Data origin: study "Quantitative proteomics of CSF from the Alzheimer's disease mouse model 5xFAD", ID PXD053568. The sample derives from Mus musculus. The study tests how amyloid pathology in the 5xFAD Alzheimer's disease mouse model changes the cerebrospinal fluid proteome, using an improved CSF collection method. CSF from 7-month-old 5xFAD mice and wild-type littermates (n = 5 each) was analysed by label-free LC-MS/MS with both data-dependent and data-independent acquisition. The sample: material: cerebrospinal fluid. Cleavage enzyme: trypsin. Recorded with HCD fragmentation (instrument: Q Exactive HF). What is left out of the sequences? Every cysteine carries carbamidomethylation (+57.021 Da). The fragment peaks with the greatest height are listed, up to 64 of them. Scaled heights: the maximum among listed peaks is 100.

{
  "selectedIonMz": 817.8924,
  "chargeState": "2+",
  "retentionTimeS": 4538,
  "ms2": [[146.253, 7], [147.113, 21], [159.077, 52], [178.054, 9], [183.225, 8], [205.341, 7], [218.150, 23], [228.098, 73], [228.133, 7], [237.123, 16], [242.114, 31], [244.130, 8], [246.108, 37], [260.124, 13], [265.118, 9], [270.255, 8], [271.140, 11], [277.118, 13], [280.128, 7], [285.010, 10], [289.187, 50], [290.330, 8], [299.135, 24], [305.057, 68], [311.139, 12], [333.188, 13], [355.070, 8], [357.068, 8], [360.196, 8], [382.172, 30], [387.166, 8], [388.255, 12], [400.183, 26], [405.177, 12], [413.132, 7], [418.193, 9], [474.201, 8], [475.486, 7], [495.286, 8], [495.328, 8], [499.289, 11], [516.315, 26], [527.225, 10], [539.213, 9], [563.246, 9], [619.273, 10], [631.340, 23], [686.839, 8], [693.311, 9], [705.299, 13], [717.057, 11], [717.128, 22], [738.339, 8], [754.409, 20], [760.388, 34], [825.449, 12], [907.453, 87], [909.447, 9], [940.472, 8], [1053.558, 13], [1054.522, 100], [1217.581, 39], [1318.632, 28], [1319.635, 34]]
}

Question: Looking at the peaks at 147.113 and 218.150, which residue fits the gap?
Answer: Gap 71.037: alanine (A), residue mass 71.037.

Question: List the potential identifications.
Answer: SASATYFFEDQVAAK
Conf.: very strong, 99%

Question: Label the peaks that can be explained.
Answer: 147.113 is y1; 159.077 is b2; 218.150 is y2; 228.098 is b3-H2O; 228.133 is internal-QV; 237.123 is internal-TY-CO; 242.114 is internal-SAT-H2O; 246.108 is b3; 260.124 is internal-SAT; 265.118 is internal-TY; 277.118 is internal-FE; 289.187 is y3; 299.135 is b4-H2O; 311.139 is internal-YF; 388.255 is y4; 400.183 is b5-H2O; 418.193 is b5; 499.289 is y5-NH3; 516.315 is y5; 539.213 is internal-FFED; 563.246 is b6-H2O; 631.340 is y6; 760.388 is y7; 907.453 is y8; 1054.522 is y9; 1217.581 is y10; 1318.632 is y11; 1319.635 is y11 isotope

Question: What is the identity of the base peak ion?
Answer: That's y9 at m/z 1054.522, in other words the last 9 residues (FFEDQVAAK), charge 1+.